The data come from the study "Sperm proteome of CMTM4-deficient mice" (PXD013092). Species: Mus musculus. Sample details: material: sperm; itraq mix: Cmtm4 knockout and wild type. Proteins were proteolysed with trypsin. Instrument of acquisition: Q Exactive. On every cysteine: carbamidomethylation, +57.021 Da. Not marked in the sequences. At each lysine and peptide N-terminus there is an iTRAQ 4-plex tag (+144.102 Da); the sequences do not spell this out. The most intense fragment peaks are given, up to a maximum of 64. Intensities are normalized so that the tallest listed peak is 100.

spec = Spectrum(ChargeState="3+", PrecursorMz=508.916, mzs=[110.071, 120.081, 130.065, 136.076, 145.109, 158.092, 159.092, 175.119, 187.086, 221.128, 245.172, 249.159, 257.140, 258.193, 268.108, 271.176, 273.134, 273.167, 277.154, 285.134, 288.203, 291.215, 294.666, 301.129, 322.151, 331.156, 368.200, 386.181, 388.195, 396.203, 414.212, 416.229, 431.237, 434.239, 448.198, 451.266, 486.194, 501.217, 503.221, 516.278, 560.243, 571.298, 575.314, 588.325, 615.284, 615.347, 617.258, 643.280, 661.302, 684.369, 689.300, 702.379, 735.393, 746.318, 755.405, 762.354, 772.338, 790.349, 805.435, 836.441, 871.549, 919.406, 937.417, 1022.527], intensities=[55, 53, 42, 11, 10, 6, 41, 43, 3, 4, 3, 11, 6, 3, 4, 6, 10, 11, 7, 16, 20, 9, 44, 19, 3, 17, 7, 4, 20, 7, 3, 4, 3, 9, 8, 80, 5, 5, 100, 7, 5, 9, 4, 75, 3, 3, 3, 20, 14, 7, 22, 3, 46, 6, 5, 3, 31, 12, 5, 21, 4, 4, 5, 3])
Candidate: QDDWTFHYLR
Assignment confidence: 99%
PTMs: only the fixed ones; Chemical formula: C68[13C]3H97N18[15N]O19; Matched intensity: 83%; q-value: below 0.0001; Taxon: Mus musculus
Fragment matches: 110.071 Imm-H, 120.081 Imm-F, 136.076 Imm-Y, 145.109 cleaved tag, 158.092 y1-NH3+, 159.092 Imm-W, 175.119 y1+, 245.172 a1+, 249.159 int(YL-CO), 257.140 int(FH-CO), 271.176 y2-NH3+, 273.134 int(HY-CO), 273.167 b1+, 277.154 int(YL), 285.134 int(FH), 288.203 y2+, 294.666 y4++, 301.129 int(HY), 368.200 y5++, 386.181 int(TFH), 388.195 b2+, 414.212 int(HYL), 434.239 y3-NH3+, 448.198 int(FHY), 451.266 y3+, 486.194 b3-NH3+, 503.221 b3+, 571.298 y4-NH3+, 588.325 y4+, 661.302 a4+, 689.300 b4+, 735.393 y5+, 762.354 a5+, 772.338 b5-H2O+, 790.349 b5+, 836.441 y6+, 919.406 b6-H2O+, 937.417 b6+, 1022.527 y7+